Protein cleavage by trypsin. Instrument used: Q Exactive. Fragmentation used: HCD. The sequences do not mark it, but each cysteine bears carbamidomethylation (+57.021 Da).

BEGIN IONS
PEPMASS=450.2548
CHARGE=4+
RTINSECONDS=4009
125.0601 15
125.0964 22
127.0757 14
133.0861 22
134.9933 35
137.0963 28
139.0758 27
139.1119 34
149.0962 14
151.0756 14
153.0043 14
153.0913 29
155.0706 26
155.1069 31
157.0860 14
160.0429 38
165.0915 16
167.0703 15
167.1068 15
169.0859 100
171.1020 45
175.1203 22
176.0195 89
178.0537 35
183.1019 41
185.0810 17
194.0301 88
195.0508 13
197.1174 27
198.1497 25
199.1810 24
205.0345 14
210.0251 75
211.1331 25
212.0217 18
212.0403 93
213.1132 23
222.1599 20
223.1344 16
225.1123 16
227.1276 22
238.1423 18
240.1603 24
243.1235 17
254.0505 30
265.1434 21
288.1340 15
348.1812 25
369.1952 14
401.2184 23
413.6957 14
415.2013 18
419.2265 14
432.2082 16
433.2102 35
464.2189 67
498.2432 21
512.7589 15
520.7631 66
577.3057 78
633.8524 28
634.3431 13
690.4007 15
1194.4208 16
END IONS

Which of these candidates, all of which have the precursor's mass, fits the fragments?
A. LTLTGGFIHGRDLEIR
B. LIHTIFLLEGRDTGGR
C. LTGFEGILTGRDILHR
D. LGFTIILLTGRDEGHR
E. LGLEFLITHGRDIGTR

LGFTIILLTGRDEGHR, option D. b and y ions matched: 1 for A, 1 for B, 3 for C, 10 for D and 1 for E.

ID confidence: confident, 99%
Identified fragments:
175.1203 → y1
369.1952 → y3
401.2184 → b4-H2O
413.6957 → y7²⁺
419.2265 → b4
464.2189 → y8²⁺
498.2432 → y4
520.7631 → y9²⁺
577.3057 → y10²⁺
633.8524 → y11²⁺
690.4007 → y12²⁺